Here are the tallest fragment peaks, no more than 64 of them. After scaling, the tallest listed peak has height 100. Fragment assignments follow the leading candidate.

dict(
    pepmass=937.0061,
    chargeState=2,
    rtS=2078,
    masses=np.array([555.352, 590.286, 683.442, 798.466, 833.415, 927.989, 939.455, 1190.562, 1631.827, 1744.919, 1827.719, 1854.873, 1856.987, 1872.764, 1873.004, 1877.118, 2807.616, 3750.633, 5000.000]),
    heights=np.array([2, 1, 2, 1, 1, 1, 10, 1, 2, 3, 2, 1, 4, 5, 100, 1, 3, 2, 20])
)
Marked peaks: {"590.286": "y5", "833.415": "y8", "1190.562": "y11", "1631.827": "y15", "1744.919": "y16", "555.352": "b5", "683.442": "b6", "798.466": "b7", "927.989": "precursor-H2O^2", "1873.004": "precursor"}
Candidate: KLEALKDELGSVQNSNK
Conf.: fairly confident
Calculated mass: 1871.9953 Da
Mass error: +1.3 ppm
Cleavages seen: 7 of 16
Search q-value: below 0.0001
Measured neutral mass: 1871.998 Da
Order taken from the database: E3-L5, E8-L9, G10-V12, Q13-K17

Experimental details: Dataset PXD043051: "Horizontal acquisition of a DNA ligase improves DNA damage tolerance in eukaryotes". Source species: Adineta vaga. Sample conditions: material: whole animal soluble protein extract. Proteolysis: trypsin. MS used: timsTOF Pro.